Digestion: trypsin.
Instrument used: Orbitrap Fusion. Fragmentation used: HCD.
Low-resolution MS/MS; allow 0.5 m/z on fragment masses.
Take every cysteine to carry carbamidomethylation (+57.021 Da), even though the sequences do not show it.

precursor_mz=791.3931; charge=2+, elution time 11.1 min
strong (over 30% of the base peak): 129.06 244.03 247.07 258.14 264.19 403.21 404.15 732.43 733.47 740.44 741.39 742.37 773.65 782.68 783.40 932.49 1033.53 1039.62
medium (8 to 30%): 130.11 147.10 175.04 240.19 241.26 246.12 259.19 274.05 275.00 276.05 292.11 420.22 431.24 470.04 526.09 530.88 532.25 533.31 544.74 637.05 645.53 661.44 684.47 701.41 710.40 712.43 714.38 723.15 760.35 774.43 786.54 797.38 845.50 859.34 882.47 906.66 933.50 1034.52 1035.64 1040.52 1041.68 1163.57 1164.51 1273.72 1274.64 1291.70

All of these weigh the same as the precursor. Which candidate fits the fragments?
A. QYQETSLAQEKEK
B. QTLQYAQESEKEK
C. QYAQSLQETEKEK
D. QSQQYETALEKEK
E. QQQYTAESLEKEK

Answer: A, QYQETSLAQEKEK. How many b and y ions match? 12 for A, 4 for B, 6 for C, 4 for D and 8 for E.

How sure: 0.99
What each peak is:
y1-H2O: 129.06
y1: 147.10
y2-H2O: 258.14
a2: 264.19
b2-H2O: 274.05
b2-NH3: 275.00
b2: 292.11
b3-NH3: 403.21
b3: 420.22
b4-NH3: 532.25
y4: 533.31
y5: 661.44
y6-H2O: 714.38
y6: 732.43
precursor-H2O 2+: 782.68
y7: 845.50
y8: 932.49
y8 isotope: 933.50
y9: 1033.53
y9 isotope: 1034.52